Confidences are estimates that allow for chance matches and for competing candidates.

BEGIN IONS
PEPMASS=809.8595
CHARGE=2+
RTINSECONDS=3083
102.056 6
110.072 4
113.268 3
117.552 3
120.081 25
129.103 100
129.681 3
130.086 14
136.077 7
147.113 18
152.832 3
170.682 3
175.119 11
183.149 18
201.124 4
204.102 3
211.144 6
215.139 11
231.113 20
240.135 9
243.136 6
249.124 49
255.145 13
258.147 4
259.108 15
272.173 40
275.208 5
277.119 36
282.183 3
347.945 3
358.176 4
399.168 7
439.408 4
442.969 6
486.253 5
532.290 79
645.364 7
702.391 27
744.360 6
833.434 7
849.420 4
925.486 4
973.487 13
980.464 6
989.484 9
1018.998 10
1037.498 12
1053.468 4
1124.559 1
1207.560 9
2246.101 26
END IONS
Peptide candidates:
  EFASM(ox)GM(ox)MGLPYPR [85%]
  EFASM(ox)GMM(ox)GLPYPR [10%]
Positional isomers that this scan does not fully resolve.
Intensity explained: 54%
Cleavages seen: 9 of 13
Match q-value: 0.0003
Residues whose order the peaks leave open: E1-F2, A3-M5, P11-Y12
Peak identities, assuming the first: 175.119 -> y1 +R | 272.173 -> y2 +P | 532.290 -> y4 +PY | 645.364 -> y5 +L | 702.391 -> y6 +G | 833.434 -> y7 +M | 980.464 -> y8 +M(ox) | 1037.498 -> y9 +G | 277.119 -> b2 +EF | 255.145 -> y2-17 | 1207.560 -> y11-64 | 259.108 -> b2-18 | 102.056 -> a1 | 249.124 -> a2 | 183.149 -> int(LP-28) | 211.144 -> int(LP) | 358.176 -> int(PYP) | 120.081 -> imm. F | 136.077 -> imm. Y

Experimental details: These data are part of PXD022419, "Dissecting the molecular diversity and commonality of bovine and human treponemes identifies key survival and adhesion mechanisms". Conditions of this sample: material: cell pellet. Digest: trypsin. MS/MS acquired on Q Exactive.